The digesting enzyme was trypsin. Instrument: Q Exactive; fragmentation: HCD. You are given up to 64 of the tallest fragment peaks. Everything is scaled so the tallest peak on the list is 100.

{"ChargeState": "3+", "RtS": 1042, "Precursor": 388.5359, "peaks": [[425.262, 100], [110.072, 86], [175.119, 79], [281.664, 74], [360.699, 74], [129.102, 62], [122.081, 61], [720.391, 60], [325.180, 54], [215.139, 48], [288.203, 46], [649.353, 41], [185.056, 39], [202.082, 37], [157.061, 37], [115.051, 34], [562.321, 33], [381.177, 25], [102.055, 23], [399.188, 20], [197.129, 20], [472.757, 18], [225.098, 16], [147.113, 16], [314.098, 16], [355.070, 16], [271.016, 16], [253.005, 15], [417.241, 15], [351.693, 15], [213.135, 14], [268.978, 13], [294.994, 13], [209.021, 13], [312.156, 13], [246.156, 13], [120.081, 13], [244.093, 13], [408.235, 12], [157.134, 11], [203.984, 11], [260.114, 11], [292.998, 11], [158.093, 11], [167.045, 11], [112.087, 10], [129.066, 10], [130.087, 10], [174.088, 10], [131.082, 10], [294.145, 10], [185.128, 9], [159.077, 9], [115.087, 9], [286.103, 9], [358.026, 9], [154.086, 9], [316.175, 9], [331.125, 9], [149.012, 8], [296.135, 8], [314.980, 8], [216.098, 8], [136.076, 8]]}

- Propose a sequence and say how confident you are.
  SNEIASHHIR
Estimated probability: 99%

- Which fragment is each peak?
  102.055 is immonium E | 110.072 is immonium H | 112.087 is immonium R-NH3 | 131.082 is internal-AS-CO | 157.134 is internal-IA-CO | 158.093 is y1-NH3 | 159.077 is internal-AS | 174.088 is a2 | 175.119 is y1 | 185.056 is b2-NH3 | 185.128 is internal-IA | 202.082 is b2 | 213.135 is y3++ | 216.098 is internal-NE-CO | 225.098 is internal-SH | 244.093 is internal-NE | 281.664 is y4++ | 288.203 is y2 | 296.135 is internal-ASH | 314.098 is b3-NH3 | 316.175 is y5-H2O++ | 325.180 is y5++ | 331.125 is b3 | 351.693 is y6-H2O++ | 360.699 is y6++ | 408.235 is y3-NH3 | 417.241 is y7++ | 425.262 is y3 | 472.757 is y8-H2O++ | 562.321 is y4 | 649.353 is y5 | 720.391 is y6

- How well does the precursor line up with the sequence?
  +1.3 ppm, based on a calculated m/z of 388.5354.

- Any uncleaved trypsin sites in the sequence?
  Count: 0.

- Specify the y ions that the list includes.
  y1, y2, y3, y4, y5, y6 and y7.

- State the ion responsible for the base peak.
  You are looking at y3 at m/z 425.262, which corresponds to the last 3 residues (HIR), charge 1+.